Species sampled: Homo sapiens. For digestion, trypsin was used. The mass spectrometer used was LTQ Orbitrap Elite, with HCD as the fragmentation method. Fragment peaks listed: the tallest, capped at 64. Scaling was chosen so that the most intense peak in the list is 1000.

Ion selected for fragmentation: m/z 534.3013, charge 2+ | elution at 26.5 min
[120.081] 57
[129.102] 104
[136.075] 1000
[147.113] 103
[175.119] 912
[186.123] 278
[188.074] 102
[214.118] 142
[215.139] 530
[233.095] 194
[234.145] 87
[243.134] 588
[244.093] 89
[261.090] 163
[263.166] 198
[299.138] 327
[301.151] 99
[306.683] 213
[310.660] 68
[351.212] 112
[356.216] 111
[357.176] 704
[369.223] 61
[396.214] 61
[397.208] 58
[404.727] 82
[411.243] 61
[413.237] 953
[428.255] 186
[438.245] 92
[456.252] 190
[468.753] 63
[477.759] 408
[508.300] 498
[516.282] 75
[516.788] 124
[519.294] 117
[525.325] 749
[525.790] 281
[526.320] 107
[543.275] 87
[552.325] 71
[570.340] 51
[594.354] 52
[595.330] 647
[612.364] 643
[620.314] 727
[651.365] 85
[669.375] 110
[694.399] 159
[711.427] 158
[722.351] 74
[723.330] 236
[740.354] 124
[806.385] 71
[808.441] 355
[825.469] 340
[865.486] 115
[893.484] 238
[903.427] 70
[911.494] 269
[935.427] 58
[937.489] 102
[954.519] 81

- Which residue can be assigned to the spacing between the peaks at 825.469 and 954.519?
  The two peaks differ by 129.050; this matches glutamate (E), residue mass 129.043.

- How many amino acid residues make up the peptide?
  The peptide is 9 residues long.

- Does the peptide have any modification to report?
  The answer is no.

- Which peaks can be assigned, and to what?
  y7++ 413.237
y1 175.119
y4 525.325
b3 357.176
y5-NH3 595.330
b2 243.134
a2 215.139
y4-NH3 508.300
y8++ 477.759
y7-NH3 808.441
y7 825.469
prec-NH3++ 525.790
int. NV-CO 186.123
b8 893.484
y5++ 306.683
y4++ 263.166
y6-NH3 694.399
y6 711.427
int. NV 214.118
a8 865.486
int. PPR 351.212
y6++ 356.216
y8-NH3 937.489
int. NVS 301.151
b8-H2O++ 438.245
int. EN 244.093
b5 543.275
y7-NH3++ 404.727
y8 954.519
y8-H2O++ 468.753
y3-NH3 411.243

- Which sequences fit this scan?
  1) LENVSPPRR (confidence 99%)

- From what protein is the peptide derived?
  Fibronectin (FN1, P02751), residues 1902 to 1910.

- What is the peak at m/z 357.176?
  mz=357.176; ion=b3; description=the first 3 residues (LEN), charge 1+

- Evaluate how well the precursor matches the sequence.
  The theoretical m/z is 534.3014, which gives an error of -0.3 ppm.

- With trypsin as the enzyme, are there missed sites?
  Missed cleavage count: 1; located after R8.